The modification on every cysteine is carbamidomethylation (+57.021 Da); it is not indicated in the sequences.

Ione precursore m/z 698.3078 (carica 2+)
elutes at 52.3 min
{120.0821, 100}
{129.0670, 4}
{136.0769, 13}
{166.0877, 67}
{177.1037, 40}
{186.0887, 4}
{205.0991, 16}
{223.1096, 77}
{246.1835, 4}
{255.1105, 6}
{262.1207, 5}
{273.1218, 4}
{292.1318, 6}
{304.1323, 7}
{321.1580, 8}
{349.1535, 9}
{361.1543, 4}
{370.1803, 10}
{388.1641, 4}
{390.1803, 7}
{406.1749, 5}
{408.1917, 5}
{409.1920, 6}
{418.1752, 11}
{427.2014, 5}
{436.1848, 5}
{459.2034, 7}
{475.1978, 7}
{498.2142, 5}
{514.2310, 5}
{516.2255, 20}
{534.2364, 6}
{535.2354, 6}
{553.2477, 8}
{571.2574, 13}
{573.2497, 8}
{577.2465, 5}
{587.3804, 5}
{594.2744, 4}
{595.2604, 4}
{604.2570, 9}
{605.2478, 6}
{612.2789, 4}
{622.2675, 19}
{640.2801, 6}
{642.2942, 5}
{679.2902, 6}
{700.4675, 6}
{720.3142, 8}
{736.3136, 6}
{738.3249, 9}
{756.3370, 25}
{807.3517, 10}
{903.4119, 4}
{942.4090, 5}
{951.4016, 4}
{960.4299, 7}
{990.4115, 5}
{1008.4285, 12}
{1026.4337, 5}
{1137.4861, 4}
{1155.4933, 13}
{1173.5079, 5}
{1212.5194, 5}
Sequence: AGGSYGFGGAGSGFGF - 99%
Modifications: none; Elemental formula: C64H82N16O20; Calculated mass: 1394.5891 Da; Precursor mass error: +8.5 ppm; Cleavages seen: 13 of 15; Precursor neutral mass: 1394.601 Da
Assignments: 120.0821 -> imm(F), 223.1096 -> y2, 166.0877 -> y1, 756.3370 -> y9, 622.2675 -> b7-H2O, 205.0991 -> y2-H2O, 571.2574 -> y6, 136.0769 -> imm(Y), 1155.4933 -> b14-H2O, 1008.4285 -> b13-H2O, 418.1752 -> b5-H2O, 370.1803 -> y3, 807.3517 -> b10-H2O, 738.3249 -> y9-H2O, 349.1535 -> int GSGF, 553.2477 -> y6-H2O, 475.1978 -> b6-H2O, 960.4299 -> y11, 679.2902 -> b8-H2O, 292.1318 -> int SGF, 409.1920 -> y4-H2O, 255.1105 -> b4-H2O, 640.2801 -> b7, 736.3136 -> b9-H2O, 262.1207 -> int GFG, 1026.4337 -> b13, 1212.5194 -> b15-H2O, 427.2014 -> y4, 642.2942 -> y7, 408.1917 -> a5, 1173.5079 -> b14, 436.1848 -> b5, 514.2310 -> y5, 273.1218 -> b4, 951.4016 -> b12-H2O, 612.2789 -> a7, 129.0670 -> b2, 186.0887 -> b3, 903.4119 -> y10

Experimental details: This sample is of Homo sapiens origin. Tandem mass spectra were obtained by HCD.